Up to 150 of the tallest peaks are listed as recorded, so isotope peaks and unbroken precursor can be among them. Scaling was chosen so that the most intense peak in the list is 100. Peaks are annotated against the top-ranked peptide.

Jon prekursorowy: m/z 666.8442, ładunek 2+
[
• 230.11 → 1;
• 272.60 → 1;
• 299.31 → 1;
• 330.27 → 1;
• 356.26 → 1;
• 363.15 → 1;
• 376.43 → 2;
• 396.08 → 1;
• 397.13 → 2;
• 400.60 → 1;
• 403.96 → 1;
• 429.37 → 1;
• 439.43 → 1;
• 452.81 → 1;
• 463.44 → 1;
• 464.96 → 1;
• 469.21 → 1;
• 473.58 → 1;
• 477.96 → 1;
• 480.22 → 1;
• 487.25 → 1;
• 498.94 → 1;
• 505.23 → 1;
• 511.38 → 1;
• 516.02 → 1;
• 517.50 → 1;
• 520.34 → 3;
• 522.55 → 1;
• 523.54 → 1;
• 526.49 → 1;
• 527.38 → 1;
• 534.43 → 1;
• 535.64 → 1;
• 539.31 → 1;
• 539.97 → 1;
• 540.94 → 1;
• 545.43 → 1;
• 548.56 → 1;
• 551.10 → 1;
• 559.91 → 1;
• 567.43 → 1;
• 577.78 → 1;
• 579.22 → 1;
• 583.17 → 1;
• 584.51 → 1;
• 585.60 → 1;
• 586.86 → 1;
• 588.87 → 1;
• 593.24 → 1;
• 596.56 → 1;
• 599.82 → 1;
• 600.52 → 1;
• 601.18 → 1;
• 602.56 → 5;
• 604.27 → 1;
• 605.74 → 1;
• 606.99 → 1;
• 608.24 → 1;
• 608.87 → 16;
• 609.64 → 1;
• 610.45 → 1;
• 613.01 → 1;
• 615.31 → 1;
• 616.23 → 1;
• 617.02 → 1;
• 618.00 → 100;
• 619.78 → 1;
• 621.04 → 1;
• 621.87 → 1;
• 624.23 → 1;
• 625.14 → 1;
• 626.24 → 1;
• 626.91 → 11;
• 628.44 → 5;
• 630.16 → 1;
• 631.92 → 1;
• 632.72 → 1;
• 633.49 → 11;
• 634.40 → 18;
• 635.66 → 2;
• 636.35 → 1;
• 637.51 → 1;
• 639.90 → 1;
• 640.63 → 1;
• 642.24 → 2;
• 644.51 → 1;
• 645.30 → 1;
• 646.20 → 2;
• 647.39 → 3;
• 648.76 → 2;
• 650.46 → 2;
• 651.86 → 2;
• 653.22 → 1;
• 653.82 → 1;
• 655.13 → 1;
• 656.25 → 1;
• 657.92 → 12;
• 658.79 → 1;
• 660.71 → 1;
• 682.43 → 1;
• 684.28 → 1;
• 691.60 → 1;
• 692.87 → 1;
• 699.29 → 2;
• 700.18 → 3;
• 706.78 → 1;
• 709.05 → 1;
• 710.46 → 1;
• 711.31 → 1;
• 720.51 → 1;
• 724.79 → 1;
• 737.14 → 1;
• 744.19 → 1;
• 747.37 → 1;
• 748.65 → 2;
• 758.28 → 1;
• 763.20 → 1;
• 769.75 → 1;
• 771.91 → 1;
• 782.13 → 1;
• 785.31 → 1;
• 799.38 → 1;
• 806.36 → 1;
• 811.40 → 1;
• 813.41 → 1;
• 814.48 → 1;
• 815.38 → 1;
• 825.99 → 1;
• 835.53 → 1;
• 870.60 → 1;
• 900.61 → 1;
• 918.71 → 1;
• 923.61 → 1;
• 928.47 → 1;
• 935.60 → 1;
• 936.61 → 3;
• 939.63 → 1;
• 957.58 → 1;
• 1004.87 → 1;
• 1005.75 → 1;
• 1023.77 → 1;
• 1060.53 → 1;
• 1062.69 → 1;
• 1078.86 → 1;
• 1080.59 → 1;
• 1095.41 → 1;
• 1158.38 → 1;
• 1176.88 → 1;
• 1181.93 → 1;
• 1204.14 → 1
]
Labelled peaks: 376.43 (y1); 520.34 (y3); 602.56 (b4-H3PO4); 618.00 (precursor-H3PO4(2+)); 633.49 (y4); 657.92 (precursor-H2O(2+)); 700.18 (b4); 936.61 (y7)
Match: [TMT6plex]-S[Phospho]TSDIGSK[TMT6plex]
Estimated probability: 98%
Also possible: nothing close
PTMs: a TMT 6/10/11-plex tag on the N-terminus, phosphorylation on S1 and a TMT 6/10/11-plex tag on K8; Molecular formula: C47[13C]8H96N11[15N]2O22P; Monoisotopic mass: 1331.6740 Da; Mass error: -0.1 ppm; Explained intensity: 49%; Neutral mass: 1331.674 Da; Order taken from the database: T2-D4, G6-S7

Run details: The sample is from Mus musculus. The enzyme used for digestion was trypsin. Which instrument and fragmentation? Orbitrap Fusion and CID. Fragments were measured at unit resolution, so match them within 0.5 m/z.